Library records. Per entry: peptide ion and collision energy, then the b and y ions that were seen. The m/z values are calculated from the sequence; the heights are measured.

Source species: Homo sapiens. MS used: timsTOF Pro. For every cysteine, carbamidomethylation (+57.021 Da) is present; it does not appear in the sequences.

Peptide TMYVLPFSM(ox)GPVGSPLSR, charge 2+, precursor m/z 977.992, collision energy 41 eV
396.159	88	b(3)
495.227	36	b(4)
559.320	100	y(5)
608.311	80	b(5)
616.341	55	y(6)
705.364	39	b(6)
812.462	51	y(8)
869.484	47	y(9)
1016.519	29	y(10)
1086.500	8	b(9)
1250.620	42	y(12)
1347.673	82	y(13)
1460.757	17	y(14)

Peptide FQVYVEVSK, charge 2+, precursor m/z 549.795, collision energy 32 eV
276.134	69	b(2)
333.213	58	y(3)
462.256	53	y(4)
561.324	44	y(5)
724.388	79	y(6)
766.377	61	b(6)
823.456	100	y(7)
951.515	84	y(8)

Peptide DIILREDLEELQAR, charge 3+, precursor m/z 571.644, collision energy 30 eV
374.215	35	y(3)
487.299	29	y(4)
549.295	25	b(9)²⁺
613.817	33	b(10)²⁺
616.341	91	y(5)
629.823	46	y(10)²⁺
686.365	71	y(11)²⁺
734.388	24	b(12)²⁺
740.430	15	b(6)
742.907	100	y(12)²⁺
745.384	25	y(6)
855.457	31	b(7)
858.468	35	y(7)
968.541	23	b(8)
1097.584	23	b(9)
1102.537	12	y(9)
1226.626	30	b(10)